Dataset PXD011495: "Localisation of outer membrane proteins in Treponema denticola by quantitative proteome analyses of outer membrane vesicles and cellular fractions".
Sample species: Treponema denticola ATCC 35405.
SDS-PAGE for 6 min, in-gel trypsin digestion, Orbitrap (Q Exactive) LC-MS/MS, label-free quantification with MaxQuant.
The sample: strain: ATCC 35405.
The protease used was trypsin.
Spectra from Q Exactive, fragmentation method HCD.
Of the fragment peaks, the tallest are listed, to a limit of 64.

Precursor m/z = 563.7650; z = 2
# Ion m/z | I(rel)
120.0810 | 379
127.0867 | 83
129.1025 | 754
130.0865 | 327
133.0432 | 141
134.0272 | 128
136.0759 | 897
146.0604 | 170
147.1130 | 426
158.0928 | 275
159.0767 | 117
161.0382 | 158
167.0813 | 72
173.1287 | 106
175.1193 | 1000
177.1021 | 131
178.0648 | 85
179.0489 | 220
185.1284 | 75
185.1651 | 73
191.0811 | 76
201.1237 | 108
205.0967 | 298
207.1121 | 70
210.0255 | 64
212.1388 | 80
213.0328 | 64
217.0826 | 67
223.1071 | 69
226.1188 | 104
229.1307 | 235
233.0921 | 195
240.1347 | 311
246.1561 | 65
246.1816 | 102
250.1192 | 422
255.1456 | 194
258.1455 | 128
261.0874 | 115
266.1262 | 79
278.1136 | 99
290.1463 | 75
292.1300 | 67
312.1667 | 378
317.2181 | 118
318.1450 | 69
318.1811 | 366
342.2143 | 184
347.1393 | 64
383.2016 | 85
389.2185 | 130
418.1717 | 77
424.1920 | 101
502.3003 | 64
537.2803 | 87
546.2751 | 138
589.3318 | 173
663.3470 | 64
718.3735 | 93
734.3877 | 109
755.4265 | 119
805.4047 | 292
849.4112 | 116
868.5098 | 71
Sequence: NYDASC[Carbamidomethyl]VAVK
Match confidence: firm, 99%
Modified residues: carbamidomethylation on C6
Calculated mass: 1125.5125 Da
Bonds covered: 6 of 9
Neutral mass: 1125.515 Da
Peak assignments: 136.0759 imm. Y; 129.1025 y1-H2O; 147.1130 y1; 250.1192 a2; 130.0865 y1-NH3; 133.0432 imm. C(cam); 317.2181 y3; 849.4112 y8; 261.0874 b2-NH3; 734.3877 y7; 246.1816 y2; 278.1136 b2; 663.3470 y6; 347.1393 internal SC[Carbamidomethyl]V